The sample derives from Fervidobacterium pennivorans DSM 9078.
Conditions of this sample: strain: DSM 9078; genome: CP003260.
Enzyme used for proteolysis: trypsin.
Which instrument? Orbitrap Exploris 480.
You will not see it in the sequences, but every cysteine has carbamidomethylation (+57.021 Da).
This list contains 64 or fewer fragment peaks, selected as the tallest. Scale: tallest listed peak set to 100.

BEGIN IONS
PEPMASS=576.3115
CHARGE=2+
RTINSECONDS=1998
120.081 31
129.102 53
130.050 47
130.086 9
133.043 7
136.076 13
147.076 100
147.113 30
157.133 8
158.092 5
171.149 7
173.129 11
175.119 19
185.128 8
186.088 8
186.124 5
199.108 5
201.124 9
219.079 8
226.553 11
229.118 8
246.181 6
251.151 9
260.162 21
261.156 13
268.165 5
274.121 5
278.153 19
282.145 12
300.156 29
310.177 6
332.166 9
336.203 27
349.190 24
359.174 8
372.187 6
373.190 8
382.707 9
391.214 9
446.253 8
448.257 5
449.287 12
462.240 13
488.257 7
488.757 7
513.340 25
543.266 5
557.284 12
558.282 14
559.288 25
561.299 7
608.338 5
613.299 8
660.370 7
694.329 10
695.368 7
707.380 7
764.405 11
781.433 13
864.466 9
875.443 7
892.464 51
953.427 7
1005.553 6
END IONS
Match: VVHIGSNGQIQ 0.99
Modifications: none
Cleavages seen: 7 of 10
Protein: Flagellin (Ferpe_1849, H9UEF6)
Protein's organism: Fervidobacterium pennivorans
Measured neutral mass: 1150.608 Da
Order taken from the database: V1-H3, G5-S6
Fragment assignments: {"y1-NH3": 130.050, "y1": 147.076, "a2": 171.149, "y2": 260.162, "b3": 336.203, "internal IGSN": 372.187, "b8 2+": 382.707, "b4": 449.287, "y5": 559.288, "b7": 707.380, "b8": 764.405, "a9": 864.466, "b9-NH3": 875.443, "b9": 892.464, "b10": 1005.553}